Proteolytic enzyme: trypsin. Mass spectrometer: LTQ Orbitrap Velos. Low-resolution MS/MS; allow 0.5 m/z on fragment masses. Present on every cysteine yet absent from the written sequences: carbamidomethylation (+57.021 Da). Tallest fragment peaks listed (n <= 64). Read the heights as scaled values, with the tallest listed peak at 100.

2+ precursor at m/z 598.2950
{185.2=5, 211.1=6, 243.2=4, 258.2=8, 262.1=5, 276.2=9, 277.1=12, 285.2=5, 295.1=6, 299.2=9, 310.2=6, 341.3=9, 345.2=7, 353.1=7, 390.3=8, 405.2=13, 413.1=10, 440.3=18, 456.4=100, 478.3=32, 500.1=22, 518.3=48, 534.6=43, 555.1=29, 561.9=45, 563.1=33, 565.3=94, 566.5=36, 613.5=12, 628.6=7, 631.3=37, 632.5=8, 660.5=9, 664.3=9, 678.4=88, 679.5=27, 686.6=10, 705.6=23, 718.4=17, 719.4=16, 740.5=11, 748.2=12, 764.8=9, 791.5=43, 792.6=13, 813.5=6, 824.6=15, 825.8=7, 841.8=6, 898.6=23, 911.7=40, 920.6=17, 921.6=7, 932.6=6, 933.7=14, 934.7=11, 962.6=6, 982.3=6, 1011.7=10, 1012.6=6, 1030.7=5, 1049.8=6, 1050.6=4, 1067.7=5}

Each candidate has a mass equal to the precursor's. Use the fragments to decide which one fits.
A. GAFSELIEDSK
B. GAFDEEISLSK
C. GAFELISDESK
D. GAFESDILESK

C fits best.

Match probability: 0.99
Peaks accounted for: 258.2 is b(3)-H2O+, 276.2 is b(3)+, 345.2 is y(3)-H2O+, 405.2 is b(4)+, 478.3 is y(4)+, 518.3 is b(5)+, 534.6 is y(9)++, 565.3 is y(5)+, 613.5 is b(6)-H2O+, 631.3 is b(6)+, 632.5 is b(6)+ 13C, 678.4 is y(6)+, 679.5 is y(6)+ 13C, 718.4 is b(7)+, 791.5 is y(7)+, 792.6 is y(7)+ 13C, 920.6 is y(8)+, 921.6 is y(8)+ 13C, 962.6 is b(9)+, 1067.7 is y(9)+